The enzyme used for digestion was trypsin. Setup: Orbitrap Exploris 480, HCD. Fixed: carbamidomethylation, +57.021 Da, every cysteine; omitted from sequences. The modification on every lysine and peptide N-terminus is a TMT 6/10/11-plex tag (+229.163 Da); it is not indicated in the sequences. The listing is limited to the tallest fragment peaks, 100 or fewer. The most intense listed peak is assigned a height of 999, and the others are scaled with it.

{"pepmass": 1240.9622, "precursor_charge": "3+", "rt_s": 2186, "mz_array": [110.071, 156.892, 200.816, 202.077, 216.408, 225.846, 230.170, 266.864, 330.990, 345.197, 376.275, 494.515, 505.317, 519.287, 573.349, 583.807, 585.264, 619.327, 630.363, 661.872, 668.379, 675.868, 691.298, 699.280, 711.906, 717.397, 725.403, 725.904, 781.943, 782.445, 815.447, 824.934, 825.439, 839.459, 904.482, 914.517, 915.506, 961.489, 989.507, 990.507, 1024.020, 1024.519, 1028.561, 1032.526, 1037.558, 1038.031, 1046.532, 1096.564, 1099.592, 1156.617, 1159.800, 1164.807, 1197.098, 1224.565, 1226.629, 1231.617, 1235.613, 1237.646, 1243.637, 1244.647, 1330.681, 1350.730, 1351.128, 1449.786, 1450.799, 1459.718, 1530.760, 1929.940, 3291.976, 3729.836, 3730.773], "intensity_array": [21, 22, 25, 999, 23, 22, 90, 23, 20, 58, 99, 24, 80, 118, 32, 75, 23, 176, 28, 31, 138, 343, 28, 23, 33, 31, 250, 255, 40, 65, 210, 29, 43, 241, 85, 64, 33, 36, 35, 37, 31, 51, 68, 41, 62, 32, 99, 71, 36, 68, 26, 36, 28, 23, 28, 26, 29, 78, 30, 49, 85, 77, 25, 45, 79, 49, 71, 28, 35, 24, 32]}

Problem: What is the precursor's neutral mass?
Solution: 3719.865 Da; that is (m/z − 1.00728) times 3.

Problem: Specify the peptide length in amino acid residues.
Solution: Number of residues: 28.

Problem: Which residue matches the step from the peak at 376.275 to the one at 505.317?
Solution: Difference 129.042, in line with glutamate (E) (residue mass 129.043).

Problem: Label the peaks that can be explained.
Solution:
376.275,y1 +K
505.317,y2 +E
668.379,y3 +Y
815.447,y4 +F
914.517,y5 +V
1028.561,y6 +N
1099.592,y7 +A
1156.617,y8 +G
1243.637,y9 +S
1330.681,y10 +S
1459.718,y11 +E
1530.760,y12 +A
345.197,b1 +D
1037.558,b5
519.287,b5²⁺
583.807,b6²⁺ +E
1237.646,b7 +A
619.327,b7²⁺
1350.730,b8 +L
675.868,b8²⁺
1449.786,b9 +V
725.403,b9²⁺
781.943,b10²⁺ +L
839.459,b11²⁺ +D
989.507,b14²⁺ +ENG
1046.532,b15²⁺ +N
1226.629,y9-NH3
230.170,whole tag
725.904,b9²⁺ isotope
782.445,b10²⁺ isotope
1450.799,b9 isotope

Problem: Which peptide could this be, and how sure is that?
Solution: DKGYDEALVLDENGNVAESSGANVFYEK, 0.99

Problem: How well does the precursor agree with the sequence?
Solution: The computed m/z is 1240.9664; the error is therefore -3.4 ppm.